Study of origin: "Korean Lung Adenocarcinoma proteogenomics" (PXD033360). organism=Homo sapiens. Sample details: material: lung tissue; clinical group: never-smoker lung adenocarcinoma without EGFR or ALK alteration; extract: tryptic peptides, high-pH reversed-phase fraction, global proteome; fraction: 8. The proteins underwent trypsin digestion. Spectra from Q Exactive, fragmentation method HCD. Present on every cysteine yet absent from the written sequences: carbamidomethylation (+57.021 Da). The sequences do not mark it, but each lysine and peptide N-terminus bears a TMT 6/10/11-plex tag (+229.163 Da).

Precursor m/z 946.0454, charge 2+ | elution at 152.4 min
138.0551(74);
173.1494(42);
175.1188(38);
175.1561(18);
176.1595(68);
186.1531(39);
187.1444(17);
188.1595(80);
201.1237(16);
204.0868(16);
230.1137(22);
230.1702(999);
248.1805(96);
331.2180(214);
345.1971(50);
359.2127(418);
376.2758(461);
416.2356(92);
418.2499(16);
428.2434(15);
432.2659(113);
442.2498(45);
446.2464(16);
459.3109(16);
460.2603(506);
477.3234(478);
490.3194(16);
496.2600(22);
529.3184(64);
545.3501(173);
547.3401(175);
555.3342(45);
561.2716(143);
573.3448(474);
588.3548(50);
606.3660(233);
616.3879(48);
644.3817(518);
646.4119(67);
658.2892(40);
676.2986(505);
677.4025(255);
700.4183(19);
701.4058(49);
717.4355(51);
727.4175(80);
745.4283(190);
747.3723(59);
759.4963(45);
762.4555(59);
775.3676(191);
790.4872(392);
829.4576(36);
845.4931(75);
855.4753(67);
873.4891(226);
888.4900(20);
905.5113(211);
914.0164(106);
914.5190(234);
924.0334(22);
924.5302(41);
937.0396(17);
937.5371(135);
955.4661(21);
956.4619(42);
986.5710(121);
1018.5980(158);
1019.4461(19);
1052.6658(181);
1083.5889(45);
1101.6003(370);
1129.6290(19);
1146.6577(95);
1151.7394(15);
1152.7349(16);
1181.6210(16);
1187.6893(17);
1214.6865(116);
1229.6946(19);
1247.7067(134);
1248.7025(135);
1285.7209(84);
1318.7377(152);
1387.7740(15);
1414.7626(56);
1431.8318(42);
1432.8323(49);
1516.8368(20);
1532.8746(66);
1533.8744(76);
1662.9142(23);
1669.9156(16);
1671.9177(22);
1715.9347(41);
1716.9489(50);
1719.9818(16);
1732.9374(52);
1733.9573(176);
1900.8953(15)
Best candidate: ETLATQLDLAETK
Assignment confidence: 0.99
PTMs: only the fixed ones
Theoretical neutral mass: 1890.0716 Da
Precursor error: +2.5 ppm
Explained intensity: 71%
Bond coverage: 12 of 12
Protein's organism: Homo sapiens
Ions assigned:
mz,ion
230.1137,int TQ
230.1702,whole tag
331.2180,a1
359.2127,b1
376.2758,y1
432.2659,a2
442.2498,b2-H2O
459.3109,y2-H2O
460.2603,b2
477.3234,y2
545.3501,a3
555.3342,b3-H2O
573.3448,b3
588.3548,y3-H2O
606.3660,y3
616.3879,a4
644.3817,b4
677.4025,y4
717.4355,a5
727.4175,b5-H2O
745.4283,b5
790.4872,y5
845.4931,a6
855.4753,b6-H2O
873.4891,b6
888.4900,y6-NH3
905.5113,y6
937.0396,precursor-H2O(2+)
937.5371,precursor-NH3(2+)
986.5710,b7
1018.5980,y7
1083.5889,b8-H2O
1101.6003,b8
1129.6290,y8-NH3
1146.6577,y8
1214.6865,b9
1229.6946,y9-H2O
1247.7067,y9
1248.7025,y9+i
1285.7209,b10
1318.7377,y10
1414.7626,b11
1431.8318,y11
1432.8323,y11+i
1532.8746,y12
1533.8744,y12+i